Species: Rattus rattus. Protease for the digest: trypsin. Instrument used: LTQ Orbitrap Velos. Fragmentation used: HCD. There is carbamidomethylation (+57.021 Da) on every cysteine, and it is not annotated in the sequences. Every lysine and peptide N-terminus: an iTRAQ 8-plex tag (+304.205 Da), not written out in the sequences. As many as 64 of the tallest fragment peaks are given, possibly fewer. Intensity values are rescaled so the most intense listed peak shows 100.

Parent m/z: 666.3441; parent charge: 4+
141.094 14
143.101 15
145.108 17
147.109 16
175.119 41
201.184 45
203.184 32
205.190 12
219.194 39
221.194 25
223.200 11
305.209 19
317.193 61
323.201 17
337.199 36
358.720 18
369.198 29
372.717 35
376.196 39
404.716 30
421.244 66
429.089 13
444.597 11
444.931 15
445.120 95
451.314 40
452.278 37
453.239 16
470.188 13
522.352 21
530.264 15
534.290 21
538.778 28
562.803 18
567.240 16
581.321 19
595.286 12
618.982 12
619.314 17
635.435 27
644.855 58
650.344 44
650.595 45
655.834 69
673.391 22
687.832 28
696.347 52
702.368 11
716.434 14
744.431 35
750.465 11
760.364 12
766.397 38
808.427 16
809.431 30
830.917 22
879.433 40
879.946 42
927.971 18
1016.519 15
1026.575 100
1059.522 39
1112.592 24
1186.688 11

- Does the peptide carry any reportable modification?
  Yes. What should be reported: oxidation on M2.

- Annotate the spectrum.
  * 175.12 = y1
* 317.19 = y3
* 595.29 = y5
* 376.20 = y6++
* 538.78 = y9++
* 644.86 = y11++
* 702.37 = y12++
* 766.40 = y14++
* 830.92 = y15++
* 927.97 = y17++
* 618.98 = y17+++
* 369.20 = b3++
* 808.43 = b4
* 404.72 = b4++
* 687.83 = b10++
* 1059.52 = y9-NH3
* 530.26 = y9-NH3++
* 673.39 = b3-CH4SO
* 744.43 = b4-CH4SO
* 650.34 = parent-CH4SO++++
* 470.19 = PEGAD internal
* 567.24 = PPEGAD internal
* 760.36 = PLDRYD internal
* 305.21 = whole tag
* 619.31 = y17+++ isotope
* 650.60 = parent-CH4SO++++ isotope

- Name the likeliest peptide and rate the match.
  RM[Oxidation]EAPPEGADLVPLDRYDAAR (99%)

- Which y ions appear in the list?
  y1, y3, y5, y6, y9, y11, y12, y14, y15 and y17.

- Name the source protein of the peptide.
  Calmodulin-regulated spectrin-associated protein 1 (Camsap1, D3Z8E6, Rattus norvegicus), residues 15 to 35.

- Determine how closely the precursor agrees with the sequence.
  The expected m/z is 666.3445, making the error -0.5 ppm.